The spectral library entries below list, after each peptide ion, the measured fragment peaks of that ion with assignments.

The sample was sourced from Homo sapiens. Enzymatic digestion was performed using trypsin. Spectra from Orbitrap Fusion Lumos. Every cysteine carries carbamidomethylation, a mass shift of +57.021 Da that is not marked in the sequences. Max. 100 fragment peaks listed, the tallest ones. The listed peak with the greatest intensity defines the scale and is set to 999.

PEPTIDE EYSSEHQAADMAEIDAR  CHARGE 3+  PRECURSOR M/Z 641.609
> 158.092 = 38 y1-NH3
> 175.118 = 102 y1
> 178.191 = 67
> 188.295 = 33
> 191.602 = 42
> 196.176 = 40
> 197.128 = 49
> 199.180 = 42
> 209.262 = 39
> 235.009 = 44
> 235.143 = 92
> 246.155 = 183 y2
> 247.108 = 54
> 258.161 = 71
> 260.196 = 103
> 265.118 = 53 a2
> 268.166 = 44
> 311.222 = 43
> 331.234 = 54
> 332.235 = 62
> 361.182 = 41 y3
> 381.251 = 122
> 382.252 = 179
> 386.335 = 41
> 467.344 = 61
> 474.271 = 58 y4
> 494.331 = 55
> 495.335 = 151
> 504.817 = 88
> 513.278 = 117
> 528.363 = 92
> 603.310 = 123 y5
> 614.326 = 999
> 632.364 = 46
> 633.330 = 77
> 674.351 = 146 y6
> 675.342 = 60
> 711.318 = 62
> 843.336 = 63 b7-H2O
> 914.369 = 54 b8-H2O
> 920.404 = 66 y8
> 926.307 = 49
> 996.473 = 67
> 1018.487 = 55
> 1019.518 = 100
> 1024.446 = 193
> 1041.437 = 83
> 1055.367 = 47
> 1062.481 = 71 y10
> 1098.040 = 51
> 1100.433 = 123 b10-H2O
Match probability: 0.99